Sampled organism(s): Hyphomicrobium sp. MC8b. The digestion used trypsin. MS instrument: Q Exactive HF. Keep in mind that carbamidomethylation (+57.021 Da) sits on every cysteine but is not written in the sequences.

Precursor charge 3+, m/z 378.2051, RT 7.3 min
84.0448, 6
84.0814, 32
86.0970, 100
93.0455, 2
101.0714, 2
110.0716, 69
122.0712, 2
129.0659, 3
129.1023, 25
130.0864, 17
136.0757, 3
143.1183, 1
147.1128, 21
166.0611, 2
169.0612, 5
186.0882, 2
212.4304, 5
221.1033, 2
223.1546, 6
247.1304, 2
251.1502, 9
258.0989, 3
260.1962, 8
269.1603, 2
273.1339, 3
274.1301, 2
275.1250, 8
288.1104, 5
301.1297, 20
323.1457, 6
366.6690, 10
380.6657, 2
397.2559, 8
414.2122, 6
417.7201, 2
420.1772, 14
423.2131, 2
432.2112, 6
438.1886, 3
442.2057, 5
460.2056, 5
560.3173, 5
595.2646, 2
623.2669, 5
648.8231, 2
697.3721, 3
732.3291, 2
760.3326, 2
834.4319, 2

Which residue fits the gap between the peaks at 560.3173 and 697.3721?
The gap amounts to 137.0548; the matching residue is histidine (H) at residue mass 137.0589.

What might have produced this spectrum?
LGQHHYHLK - 99%

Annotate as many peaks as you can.
- 147.1128: y(1)
- 260.1962: y(2)
- 397.2559: y(3)
- 560.3173: y(4)
- 697.3721: y(5)
- 834.4319: y(6)
- 417.7201: y(6)^2
- 129.1023: y(1)-H2O
- 130.0864: y(1)-NH3
- 143.1183: a(2)
- 186.0882: int GQ
- 223.1546: int HL-CO
- 247.1304: int HH-CO
- 251.1502: int HL
- 273.1339: int HY-CO
- 275.1250: int HH
- 301.1297: int HY
- 323.1457: int GQH
- 414.2122: int YHL
- 438.1886: int HHY
- 460.2056: int GQHH
- 84.0448: imm(Q-NH3)
- 84.0814: imm(K-NH3)
- 86.0970: imm(L/I)
- 101.0714: imm(Q)
- 110.0716: imm(H)
- 136.0757: imm(Y)

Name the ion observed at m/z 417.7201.
The ion y(6)^2 gives the peak at m/z 417.7201; it corresponds to the last 6 residues (HHYHLK), charge 2+.

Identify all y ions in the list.
y1, y2, y3, y4, y5 and y6.

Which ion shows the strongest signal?
Peak at m/z 86.0970, assigned imm(L/I): the immonium ion of leucine or isoleucine.

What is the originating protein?
Formylmethanofuran--tetrahydromethanopterin formyltransferase (ffsA, A0A1I7NVB8, Hyphomicrobium facile), residues 290 to 298 (other genes whose proteins hold it: 1).